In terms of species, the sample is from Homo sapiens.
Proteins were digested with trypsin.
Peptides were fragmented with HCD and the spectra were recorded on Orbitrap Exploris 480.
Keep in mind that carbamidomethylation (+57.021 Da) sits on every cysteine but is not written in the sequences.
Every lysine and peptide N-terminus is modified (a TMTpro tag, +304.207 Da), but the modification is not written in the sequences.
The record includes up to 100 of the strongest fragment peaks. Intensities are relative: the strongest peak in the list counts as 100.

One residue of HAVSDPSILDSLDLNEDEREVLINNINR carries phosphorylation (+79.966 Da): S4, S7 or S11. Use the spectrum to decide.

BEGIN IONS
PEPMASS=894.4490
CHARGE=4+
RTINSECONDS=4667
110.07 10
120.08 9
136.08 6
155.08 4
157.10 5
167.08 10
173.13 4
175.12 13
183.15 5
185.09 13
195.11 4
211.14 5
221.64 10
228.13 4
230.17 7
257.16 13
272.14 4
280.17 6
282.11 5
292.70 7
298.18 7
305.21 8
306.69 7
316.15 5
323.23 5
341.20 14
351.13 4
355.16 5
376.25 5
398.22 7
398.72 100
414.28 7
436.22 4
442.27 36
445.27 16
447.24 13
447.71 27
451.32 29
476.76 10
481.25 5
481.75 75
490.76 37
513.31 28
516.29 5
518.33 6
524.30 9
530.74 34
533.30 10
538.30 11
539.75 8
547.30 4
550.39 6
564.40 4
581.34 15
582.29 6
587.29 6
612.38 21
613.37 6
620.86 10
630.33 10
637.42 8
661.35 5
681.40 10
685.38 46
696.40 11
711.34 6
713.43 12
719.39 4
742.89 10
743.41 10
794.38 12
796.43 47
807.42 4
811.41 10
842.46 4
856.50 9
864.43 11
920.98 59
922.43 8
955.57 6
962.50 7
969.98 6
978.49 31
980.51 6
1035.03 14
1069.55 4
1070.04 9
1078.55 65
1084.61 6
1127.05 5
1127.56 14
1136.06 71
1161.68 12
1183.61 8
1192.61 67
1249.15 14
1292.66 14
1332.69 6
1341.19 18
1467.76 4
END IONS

When tested against b5++ at 447.71, y22++ at 1292.66 and y23++ at 1341.19, the placement at S4 holds and the placement at S7 does not. y18++ at 1078.55, y19++ at 1136.06 and y20++ at 1192.61 will fit S4 but will not fit S11. The site is S4, that is, HAVS(ph)DPSILDSLDLNEDEREVLINNINR.

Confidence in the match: 99%
Annotation: 110.07: immonium H, 157.10: int. PS-CO, 167.08: int. PS-H2O, 175.12: y1+, 185.09: int. PS, 221.64: b1++, 228.13: int. LN, 257.16: b2++, 272.14: y2-NH3+, 280.17: int. PSI-H2O, 298.18: int. PSI, 305.21: tag ion, 306.69: b3++, 316.15: int. LDS, 341.20: b4-H3PO4++, 398.72: b5-H3PO4++, 414.28: a1+, 442.27: b1+, 447.24: b6-H3PO4++, 447.71: b5++, 490.76: b7-H3PO4++, 513.31: b2+, 516.29: y4+, 530.74: b7-H2O++, 539.75: b7++, 547.30: b8-H3PO4++, 587.29: b8-H2O++, 612.38: b3+, 620.86: y10++, 630.33: y5+, 661.35: b10-H3PO4++, 681.40: b4-H3PO4+, 685.38: y11++, 742.89: y12++, 743.41: y6+, 796.43: b5-H3PO4+, 807.42: y13++, 856.50: y7+, 864.43: y14++, 920.98: y15++, 955.57: y8+, 969.98: y16-NH3++, 978.49: y16++, 980.51: b7-H3PO4+, 1035.03: y17++, 1069.55: y18-H2O++, 1070.04: y18-NH3++, 1078.55: y18++, 1084.61: y9+, 1127.05: y19-H2O++, 1127.56: y19-NH3++, 1136.06: y19++, 1183.61: y20-H2O++, 1192.61: y20++, 1249.15: y21++, 1292.66: y22++, 1332.69: y23-NH3++, 1341.19: y23++, 1467.76: y12-NH3+